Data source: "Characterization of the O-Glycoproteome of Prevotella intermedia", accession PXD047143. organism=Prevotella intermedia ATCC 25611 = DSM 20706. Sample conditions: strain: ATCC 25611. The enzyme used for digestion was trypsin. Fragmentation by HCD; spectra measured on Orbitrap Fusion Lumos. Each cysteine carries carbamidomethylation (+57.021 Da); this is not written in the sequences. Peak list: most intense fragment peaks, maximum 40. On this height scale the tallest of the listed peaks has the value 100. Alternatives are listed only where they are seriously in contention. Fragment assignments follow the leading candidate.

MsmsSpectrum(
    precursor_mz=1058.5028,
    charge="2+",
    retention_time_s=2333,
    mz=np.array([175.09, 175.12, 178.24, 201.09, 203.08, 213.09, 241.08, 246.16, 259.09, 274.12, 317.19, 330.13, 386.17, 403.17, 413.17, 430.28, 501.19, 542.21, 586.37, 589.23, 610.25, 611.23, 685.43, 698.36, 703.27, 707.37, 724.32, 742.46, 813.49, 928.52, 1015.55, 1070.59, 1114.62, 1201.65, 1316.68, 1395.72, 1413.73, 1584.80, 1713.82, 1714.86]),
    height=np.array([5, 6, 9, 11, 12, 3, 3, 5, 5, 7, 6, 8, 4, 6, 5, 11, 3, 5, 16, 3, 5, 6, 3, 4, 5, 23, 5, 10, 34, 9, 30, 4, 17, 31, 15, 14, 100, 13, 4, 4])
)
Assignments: 175.12 (y1 +R), 246.16 (y2 +A), 317.19 (y3 +A), 430.28 (y4 +L), 586.37 (y6 +GV), 685.43 (y7 +V), 742.46 (y8 +G), 813.49 (y9 +A), 928.52 (y10 +D), 1015.55 (y11 +S), 1114.62 (y12 +V), 1201.65 (y13 +S), 1316.68 (y14 +N[Deamidated]), 1413.73 (y15 +P), 707.37 (y15 2+), 1584.80 (y17 +GN), 203.08 (b2 +AM), 274.12 (b3 +A), 403.17 (b4 +E), 589.23 (b6 +EG), 703.27 (b7 +N), 1395.72 (y15-H2O), 698.36 (y15-H2O 2+), 175.09 (a2), 201.09 (int. AE), 213.09 (int. PN[Deamidated]), 241.08 (int. EE-H2O), 259.09 (int. EE), 330.13 (int. AEE)
Candidates, best first: {"AMAEEGNPN[Deamidated]SVSDAGVGVLAAR": "99%"}
Molecular formula: C86H142N26O34S; Explained intensity: 89%; Bond coverage: 19 of 21; Measured neutral mass: 2114.991 Da